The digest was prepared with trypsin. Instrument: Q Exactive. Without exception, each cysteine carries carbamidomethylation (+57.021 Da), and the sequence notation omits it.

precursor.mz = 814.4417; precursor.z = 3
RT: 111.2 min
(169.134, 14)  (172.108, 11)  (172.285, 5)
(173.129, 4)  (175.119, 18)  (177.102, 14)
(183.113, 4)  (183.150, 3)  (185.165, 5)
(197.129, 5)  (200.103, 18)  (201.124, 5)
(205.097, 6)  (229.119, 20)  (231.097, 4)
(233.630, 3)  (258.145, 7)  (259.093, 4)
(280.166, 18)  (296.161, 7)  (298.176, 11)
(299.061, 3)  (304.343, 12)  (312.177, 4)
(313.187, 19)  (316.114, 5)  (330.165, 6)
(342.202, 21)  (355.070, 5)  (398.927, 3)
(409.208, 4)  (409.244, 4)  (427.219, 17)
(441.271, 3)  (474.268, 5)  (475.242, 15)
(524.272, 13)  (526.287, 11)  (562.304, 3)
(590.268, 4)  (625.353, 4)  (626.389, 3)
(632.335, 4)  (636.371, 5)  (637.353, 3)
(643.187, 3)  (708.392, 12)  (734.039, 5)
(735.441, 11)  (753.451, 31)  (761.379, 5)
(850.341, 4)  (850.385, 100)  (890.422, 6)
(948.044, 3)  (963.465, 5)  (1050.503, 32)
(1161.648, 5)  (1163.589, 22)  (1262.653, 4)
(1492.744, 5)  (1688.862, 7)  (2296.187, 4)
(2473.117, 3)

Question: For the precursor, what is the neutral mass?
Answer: 2440.303 Da; that is (m/z − 1.00728) times 3.

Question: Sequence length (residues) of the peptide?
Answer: A total of 21 residues.

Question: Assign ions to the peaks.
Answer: {"y1": 175.119, "y2": 312.177, "y3": 475.242, "y4": 590.268, "y6": 850.385, "y7": 963.465, "y8": 1050.503, "y9": 1163.589, "y10": 1262.653, "y12": 1492.744, "y14": 1688.862, "b2": 200.103, "b3": 313.187, "b7": 753.451, "b3-NH3": 296.161, "b4-NH3": 409.244, "b5-NH3": 524.272, "b6-H2O": 636.371, "b6-NH3": 637.353, "b7-H2O": 735.441, "b11-H2O": 1161.648, "a2": 172.108, "int VP-CO": 169.134, "int VT-CO": 173.129, "int VT-H2O": 183.113, "int VP": 197.129, "int VT": 201.124, "int LD": 229.119, "int TE": 231.097, "int PVT-H2O": 280.166, "int PVT": 298.176, "int VTE": 330.165, "int LLD": 342.202, "int PVTE": 427.219, "int LDLV": 441.271, "int PVTEV": 526.287}

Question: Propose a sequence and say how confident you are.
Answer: QALLDLVPVTEVLSIPYDYHR, 99%

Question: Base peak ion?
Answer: m/z 850.385, ion y6, the last 6 residues (PYDYHR), charge 1+.